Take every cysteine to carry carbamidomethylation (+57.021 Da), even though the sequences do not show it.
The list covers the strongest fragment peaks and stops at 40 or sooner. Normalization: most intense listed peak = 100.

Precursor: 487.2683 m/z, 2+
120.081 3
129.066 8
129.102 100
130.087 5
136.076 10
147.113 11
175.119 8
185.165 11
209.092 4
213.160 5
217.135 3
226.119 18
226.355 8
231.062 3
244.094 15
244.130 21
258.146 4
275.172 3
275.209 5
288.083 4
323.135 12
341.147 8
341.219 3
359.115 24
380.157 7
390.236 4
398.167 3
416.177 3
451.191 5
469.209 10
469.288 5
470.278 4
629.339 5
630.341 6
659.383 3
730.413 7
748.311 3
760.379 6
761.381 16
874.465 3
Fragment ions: 129.102 y1-H2O | 130.087 y1-NH3 | 147.113 y1 | 226.119 b2-H2O | 244.130 b2 | 258.146 y2-NH3 | 275.172 y2 | 341.147 b3-NH3 | 341.219 internal LVQ | 469.209 b4-H2O | 730.413 y6
Ranked matches:
1. DKNELVQK | high
Modifications: none | Chemical formula: C41H72N12O15 | Explained intensity: 49% | Organism: Homo sapiens | Measured neutral mass: 972.522 Da | Stretches of unproven order: D1-K2, N3-V6

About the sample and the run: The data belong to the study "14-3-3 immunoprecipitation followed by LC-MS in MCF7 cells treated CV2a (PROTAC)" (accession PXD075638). Source species: Homo sapiens. Sample conditions: strain: MCF7; material: cells; extract: pan-14-3-3 immunoprecipitation. The sample was digested using trypsin. Fragmentation was carried out by HCD, with Orbitrap Exploris 480 as the instrument.